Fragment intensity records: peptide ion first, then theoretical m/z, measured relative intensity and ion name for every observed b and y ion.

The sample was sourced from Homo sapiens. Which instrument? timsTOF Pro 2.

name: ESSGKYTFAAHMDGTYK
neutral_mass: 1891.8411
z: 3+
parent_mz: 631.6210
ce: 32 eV
m/z	intensidad %	asignación
310.176	61	y2
426.189	86	y7^2+
461.708	52	y8^2+
468.245	14	y4
489.230	62	b5
497.227	28	y9^2+
570.761	27	y10^2+
583.272	26	y5
590.275	7	b11^2+
621.285	44	y11^2+
652.294	16	b6
702.816	38	y12^2+
714.313	100	y6
753.341	14	b7
795.375	35	y14^2+
838.891	60	y15^2+
851.372	7	y7
882.406	7	y16^2+
900.410	9	b8
922.409	13	y8
971.447	32	b9
993.446	21	y9
1042.484	24	b10
1140.514	26	y10
1241.562	6	y11
1404.625	33	y12
//

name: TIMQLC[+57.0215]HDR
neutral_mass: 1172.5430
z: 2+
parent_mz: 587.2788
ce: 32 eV
m/z	intensidad %	asignación
427.205	100	y3
587.235	57	y4
700.320	64	y5
747.353	36	b6
828.378	11	y6
959.419	61	y7
//

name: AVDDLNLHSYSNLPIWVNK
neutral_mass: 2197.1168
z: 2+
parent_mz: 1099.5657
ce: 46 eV
m/z	intensidad %	asignación
261.156	81	y2
360.224	20	y3
401.167	100	b4
514.251	73	b5
546.303	70	y4
628.294	31	b6
741.378	16	b7
756.440	31	y6
878.437	47	b8
965.469	30	b9
983.567	46	y8
1128.532	33	b10
1233.663	14	y10
1320.695	76	y11
1442.691	44	b13
//

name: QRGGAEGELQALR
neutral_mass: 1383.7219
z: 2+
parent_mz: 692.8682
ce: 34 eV
m/z	intensidad %	asignación
285.167	17	b2
470.247	50	b5
487.299	45	y4
599.290	73	b6
600.383	70	y5
785.354	78	b8
786.447	98	y7
898.438	17	b9
915.489	82	y8
986.527	18	y9
1026.496	40	b10
1043.548	55	y10
1097.533	33	b11
1100.569	100	y11
1210.617	37	b12
//

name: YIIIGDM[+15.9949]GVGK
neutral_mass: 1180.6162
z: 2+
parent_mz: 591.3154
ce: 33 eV
m/z	intensidad %	asignación
277.155	57	b2
360.224	57	y4
503.323	49	b4
507.260	32	y5
679.308	100	y7
792.392	16	y8
905.476	33	y9
//